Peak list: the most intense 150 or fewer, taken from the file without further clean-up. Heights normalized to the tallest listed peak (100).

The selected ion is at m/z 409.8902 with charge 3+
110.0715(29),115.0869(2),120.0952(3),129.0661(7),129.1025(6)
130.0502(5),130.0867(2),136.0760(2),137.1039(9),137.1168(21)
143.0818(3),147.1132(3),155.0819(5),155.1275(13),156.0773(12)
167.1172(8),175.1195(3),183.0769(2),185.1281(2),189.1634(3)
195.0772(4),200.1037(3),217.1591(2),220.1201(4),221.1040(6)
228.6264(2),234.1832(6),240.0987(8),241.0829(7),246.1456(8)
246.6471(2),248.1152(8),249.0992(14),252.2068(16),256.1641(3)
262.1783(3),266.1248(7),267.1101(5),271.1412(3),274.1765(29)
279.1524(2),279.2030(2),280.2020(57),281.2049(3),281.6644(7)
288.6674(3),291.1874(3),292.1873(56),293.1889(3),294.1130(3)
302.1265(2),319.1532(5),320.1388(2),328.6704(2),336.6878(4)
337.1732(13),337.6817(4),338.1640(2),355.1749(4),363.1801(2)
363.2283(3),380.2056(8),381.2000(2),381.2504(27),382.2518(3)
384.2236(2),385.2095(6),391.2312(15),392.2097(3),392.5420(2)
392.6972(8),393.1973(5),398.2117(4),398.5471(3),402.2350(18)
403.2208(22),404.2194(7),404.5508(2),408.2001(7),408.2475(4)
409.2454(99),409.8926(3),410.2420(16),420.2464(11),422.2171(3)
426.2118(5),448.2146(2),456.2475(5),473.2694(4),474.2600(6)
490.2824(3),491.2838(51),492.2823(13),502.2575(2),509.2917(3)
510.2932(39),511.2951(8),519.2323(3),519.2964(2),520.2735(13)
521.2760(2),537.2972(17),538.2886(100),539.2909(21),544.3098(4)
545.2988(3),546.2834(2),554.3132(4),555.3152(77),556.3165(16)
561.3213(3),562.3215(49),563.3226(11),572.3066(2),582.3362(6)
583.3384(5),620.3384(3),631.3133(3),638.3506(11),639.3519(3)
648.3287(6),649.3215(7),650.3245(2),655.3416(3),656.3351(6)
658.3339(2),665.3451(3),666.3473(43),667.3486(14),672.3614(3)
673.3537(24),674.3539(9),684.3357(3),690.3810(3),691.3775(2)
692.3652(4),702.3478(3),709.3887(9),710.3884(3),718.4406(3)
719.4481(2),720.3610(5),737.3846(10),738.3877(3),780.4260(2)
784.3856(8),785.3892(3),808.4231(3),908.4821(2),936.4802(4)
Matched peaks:
155.13 → y1 +K(+8)
292.19 → y2 +H
420.25 → y3 +Q
491.28 → y4 +A
246.15 → y4²⁺
562.32 → y5 +A
281.66 → y5²⁺
690.38 → y6 +Q
280.20 → b2 +R(+10)L
538.29 → b4 +EE
666.35 → b5 +Q
737.38 → b6 +A
808.42 → b7 +A
936.48 → b8 +Q
137.12 → y1-H2O
274.18 → y2-H2O
402.24 → y3-H2O
403.22 → y3-NH3
473.27 → y4-H2O
474.26 → y4-NH3
545.30 → y5-NH3
673.35 → y6-NH3
391.23 → b3-H2O
520.27 → b4-H2O
649.32 → b5-NH3
720.36 → b6-NH3
252.21 → a2
381.25 → a3
510.29 → a4
638.35 → a5
709.39 → a6
780.43 → a7
908.48 → a8
409.89 → p³⁺
115.09 → internal AA-CO
143.08 → internal AA
200.10 → internal QA
266.12 → internal QH
271.14 → internal QAA
408.20 → internal AAQH
110.07 → Imm-H
246.65 → y4²⁺ isotope
281.20 → b2 isotope
293.19 → y2 isotope
382.25 → a3 isotope
511.30 → a4 isotope
521.28 → b4-H2O isotope
539.29 → b4 isotope
563.32 → y5 isotope
639.35 → a5 isotope
650.32 → b5-NH3 isotope
667.35 → b5 isotope
674.35 → y6-NH3 isotope
710.39 → a6 isotope
738.39 → b6 isotope
Interpretation: R(+10)LEEQAAQHK(+8) [99%]
Modified residues: a heavy SILAC label on R1 and a heavy SILAC label on K10
Explained intensity: 58%
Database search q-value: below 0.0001
Source protein: Plectin (PLEC, Q15149)
Location: 2016-2025
Observed mass: 1226.649 Da

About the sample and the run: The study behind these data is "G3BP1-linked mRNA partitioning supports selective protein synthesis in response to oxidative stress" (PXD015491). The sample comes from Homo sapiens. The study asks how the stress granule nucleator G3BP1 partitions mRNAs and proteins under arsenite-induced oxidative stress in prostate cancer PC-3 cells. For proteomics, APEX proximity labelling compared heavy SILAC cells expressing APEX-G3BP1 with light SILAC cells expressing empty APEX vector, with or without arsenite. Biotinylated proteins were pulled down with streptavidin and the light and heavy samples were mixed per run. SILAC (13C6-Arg, D4-Lys); APEX-G3BP1 or empty-vector APEX biotin-tyramide/H2O2 proximity labelling; streptavidin bead pull-down; light and heavy pull-downs mixed; Orbitrap Fusion Lumos LC-MS/MS. Sample conditions: strain: PC-3; material: cells; extract: streptavidin pull-down of APEX-biotinylated proteins; silac mix: light empty-vector APEX control and heavy APEX-G3BP1. Peptides were generated by digestion with trypsin. These are HCD spectra acquired on Orbitrap Fusion Lumos.